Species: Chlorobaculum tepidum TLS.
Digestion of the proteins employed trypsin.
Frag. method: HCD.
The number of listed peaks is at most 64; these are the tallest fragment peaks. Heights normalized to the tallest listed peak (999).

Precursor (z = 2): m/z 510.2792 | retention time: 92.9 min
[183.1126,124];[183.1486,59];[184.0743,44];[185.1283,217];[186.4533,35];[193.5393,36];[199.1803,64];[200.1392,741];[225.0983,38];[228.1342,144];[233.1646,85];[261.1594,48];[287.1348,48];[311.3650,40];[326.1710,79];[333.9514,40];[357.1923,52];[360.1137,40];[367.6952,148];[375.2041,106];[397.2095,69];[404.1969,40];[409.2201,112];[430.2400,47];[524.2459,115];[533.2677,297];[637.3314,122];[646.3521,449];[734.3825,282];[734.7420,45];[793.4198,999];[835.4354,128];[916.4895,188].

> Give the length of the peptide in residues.
A total of 9 residues.

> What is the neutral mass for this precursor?
1018.544 Da, i.e. (m/z − 1.00728) × 2.

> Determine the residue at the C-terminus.
The residue is arginine (R).

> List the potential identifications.
AITPLDYAR
Match confidence: 99%

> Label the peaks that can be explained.
185.1283: b2, 326.1710: internal-PLD, 367.6952: y6++, 409.2201: y3, 524.2459: y4, 637.3314: y5, 734.3825: y6, 835.4354: y7
Likely interfering peptide: NLFLTQER, 2+, precursor 510.78. Ions: 228.1342: b2, 375.2041: b3, 533.2677: y4, 646.3521: y5, 793.4198: y6